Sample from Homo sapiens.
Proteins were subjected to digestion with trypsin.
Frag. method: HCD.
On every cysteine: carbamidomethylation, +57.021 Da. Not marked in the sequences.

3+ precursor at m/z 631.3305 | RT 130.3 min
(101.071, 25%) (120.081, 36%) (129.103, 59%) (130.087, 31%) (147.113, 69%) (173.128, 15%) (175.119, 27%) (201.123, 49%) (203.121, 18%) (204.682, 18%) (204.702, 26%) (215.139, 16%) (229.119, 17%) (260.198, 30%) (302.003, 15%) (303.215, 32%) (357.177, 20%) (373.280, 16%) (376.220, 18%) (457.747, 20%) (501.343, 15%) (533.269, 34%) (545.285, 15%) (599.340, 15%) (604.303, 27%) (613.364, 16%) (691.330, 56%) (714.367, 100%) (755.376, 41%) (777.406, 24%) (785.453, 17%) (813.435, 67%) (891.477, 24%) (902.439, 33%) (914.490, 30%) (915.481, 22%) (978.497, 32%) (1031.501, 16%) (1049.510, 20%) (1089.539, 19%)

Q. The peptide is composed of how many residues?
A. 16 residues in total.

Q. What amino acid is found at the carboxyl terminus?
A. That is lysine (K).

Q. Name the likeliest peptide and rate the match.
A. KLELDDVTSNM[Oxidation]EQIIK
P(correct): 99%
Alternative assignments: none found

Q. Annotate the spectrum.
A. 101.071 immonium Q, 129.103 y1-H2O, 130.087 y1-NH3, 147.113 y1, 173.128 int VT-CO, 201.123 int VT, 229.119 int LD, 260.198 y2, 373.280 y3, 457.747 b8^2, 501.343 y4, 599.340 b5, 613.364 y5-NH3, 714.367 b6, 777.406 y6, 813.435 b7, 891.477 y7, 914.490 b8, 978.497 y8

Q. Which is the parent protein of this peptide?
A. Myosin-6 (MYH6, P13533), residues 1227 to 1242; it is shared, with other genes numbering 1.

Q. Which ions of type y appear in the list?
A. y1, y2, y3, y4, y6, y7 and y8.